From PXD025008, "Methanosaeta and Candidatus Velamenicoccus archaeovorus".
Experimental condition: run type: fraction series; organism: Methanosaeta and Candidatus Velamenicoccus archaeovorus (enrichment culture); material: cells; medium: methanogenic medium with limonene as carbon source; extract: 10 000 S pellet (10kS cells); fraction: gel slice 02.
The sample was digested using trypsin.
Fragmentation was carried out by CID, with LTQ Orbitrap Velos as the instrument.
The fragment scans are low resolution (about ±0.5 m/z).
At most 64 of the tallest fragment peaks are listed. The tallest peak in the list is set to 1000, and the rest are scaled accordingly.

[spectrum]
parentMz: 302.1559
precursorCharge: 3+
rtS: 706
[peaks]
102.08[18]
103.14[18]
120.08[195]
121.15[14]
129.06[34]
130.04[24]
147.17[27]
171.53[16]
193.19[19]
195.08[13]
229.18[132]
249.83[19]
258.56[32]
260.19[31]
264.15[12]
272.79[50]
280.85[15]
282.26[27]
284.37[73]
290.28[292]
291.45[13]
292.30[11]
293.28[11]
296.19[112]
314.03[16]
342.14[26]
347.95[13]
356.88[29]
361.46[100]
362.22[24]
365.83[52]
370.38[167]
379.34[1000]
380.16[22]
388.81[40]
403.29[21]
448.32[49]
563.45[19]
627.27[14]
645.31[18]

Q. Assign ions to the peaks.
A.
m/z 147.17: y1 +K
m/z 260.19: y2 +I
m/z 361.46: y3 +T
m/z 448.32: y4 +S
m/z 282.26: y5++ +D
m/z 379.34: y7++ +GH
m/z 342.14: b3 +FGH
m/z 229.18: b4++ +D
m/z 272.79: b5++ +S
m/z 129.06: y1-H2O
m/z 370.38: y7-H2O++
m/z 296.19: precursor-H2O+++
m/z 120.08: immonium F

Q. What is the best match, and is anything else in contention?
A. FGHDSTIK
Probability correct: 0.99

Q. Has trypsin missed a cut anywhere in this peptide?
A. The peptide contains none.

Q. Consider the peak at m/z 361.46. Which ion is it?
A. The ion at m/z 361.46 is y3, corresponding to the last 3 residues (TIK), charge 1+.